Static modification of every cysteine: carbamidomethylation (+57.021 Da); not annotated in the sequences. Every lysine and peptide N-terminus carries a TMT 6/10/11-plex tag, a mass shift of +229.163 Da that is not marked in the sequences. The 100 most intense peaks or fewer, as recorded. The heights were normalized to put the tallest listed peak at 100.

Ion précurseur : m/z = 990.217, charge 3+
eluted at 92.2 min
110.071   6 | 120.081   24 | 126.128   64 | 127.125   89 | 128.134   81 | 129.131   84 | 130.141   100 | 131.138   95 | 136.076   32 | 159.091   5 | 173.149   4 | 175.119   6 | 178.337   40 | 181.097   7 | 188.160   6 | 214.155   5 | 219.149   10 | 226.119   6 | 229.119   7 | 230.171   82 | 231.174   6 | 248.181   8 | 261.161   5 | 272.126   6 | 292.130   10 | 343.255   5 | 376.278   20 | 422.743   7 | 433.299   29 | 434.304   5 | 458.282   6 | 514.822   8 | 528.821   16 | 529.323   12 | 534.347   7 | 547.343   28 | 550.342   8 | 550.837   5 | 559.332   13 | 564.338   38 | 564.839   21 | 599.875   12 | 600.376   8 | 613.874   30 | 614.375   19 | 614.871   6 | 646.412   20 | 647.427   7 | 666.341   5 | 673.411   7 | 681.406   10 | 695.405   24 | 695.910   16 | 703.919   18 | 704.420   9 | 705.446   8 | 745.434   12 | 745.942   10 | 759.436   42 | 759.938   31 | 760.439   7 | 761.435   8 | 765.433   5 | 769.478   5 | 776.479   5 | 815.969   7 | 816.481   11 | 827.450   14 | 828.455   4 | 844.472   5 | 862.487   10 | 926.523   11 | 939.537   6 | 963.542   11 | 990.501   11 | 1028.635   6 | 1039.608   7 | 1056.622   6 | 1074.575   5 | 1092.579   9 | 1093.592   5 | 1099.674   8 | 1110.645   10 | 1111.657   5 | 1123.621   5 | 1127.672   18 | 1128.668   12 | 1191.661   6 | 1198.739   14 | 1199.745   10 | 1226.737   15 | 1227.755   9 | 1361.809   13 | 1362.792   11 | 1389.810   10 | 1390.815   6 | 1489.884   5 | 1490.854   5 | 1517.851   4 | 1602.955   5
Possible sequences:
1. TLDREVIAVYQLFVETTDVNGK: very high, 99%
PTMs: only the fixed ones; Cleavages seen: 17 of 21; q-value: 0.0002; Taxon: Homo sapiens; Precursor neutral mass: 2967.629 Da; Order not fixed by the main ion series: T1-D3, R4-E5, V6-I7
Peak assignments: imm(F) = 120.081, reporter ion = 126.128, reporter ion = 127.125, reporter ion = 128.134, reporter ion = 129.131, reporter ion = 130.141, reporter ion = 131.138, imm(Y) = 136.076, LD internal = 229.119, tag ion = 230.171, tag ion isotope = 231.174, LF internal = 261.161, YQ internal = 292.130, y1 = 376.278, b5^2+ = 422.743, y2 = 433.299, y2 isotope = 434.304, b7^2+ = 528.821, b7^2+ isotope = 529.323, y3 = 547.343, b3 = 559.332, b8^2+ = 564.338, b8^2+ isotope = 564.839, b9^2+ = 613.874, b9^2+ isotope = 614.375, b9^2+ 2nd isotope = 614.871, y4 = 646.412, b10^2+ = 695.405, b10^2+ isotope = 695.910, b11^2+ = 759.436, b11^2+ isotope = 759.938, b11^2+ 2nd isotope = 760.439, y5 = 761.435, b12^2+ = 815.969, a5 = 816.481, b5-NH3 = 827.450, b5-NH3 isotope = 828.455, b5 = 844.472, y6 = 862.487, b6-NH3 = 926.523, y7 = 963.542, a7 = 1028.635, b7-NH3 = 1039.608, b7 = 1056.622, y8-H2O = 1074.575, y8 = 1092.579, y8 isotope = 1093.592, a8 = 1099.674, b8-NH3 = 1110.645, b8-NH3 isotope = 1111.657, b8 = 1127.672, b8 isotope = 1128.668, y9 = 1191.661, a9 = 1198.739, a9 isotope = 1199.745, b9 = 1226.737, a10 = 1361.809, b10 = 1389.810, b10 isotope = 1390.815, b11 = 1517.851

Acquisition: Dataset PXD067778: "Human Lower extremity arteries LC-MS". The sample was taken from Homo sapiens. Recorded for this sample: material: lower extremity artery. Digestion: trypsin. The fragmentation method was HCD, and the measurements were made on TripleTOF 5600.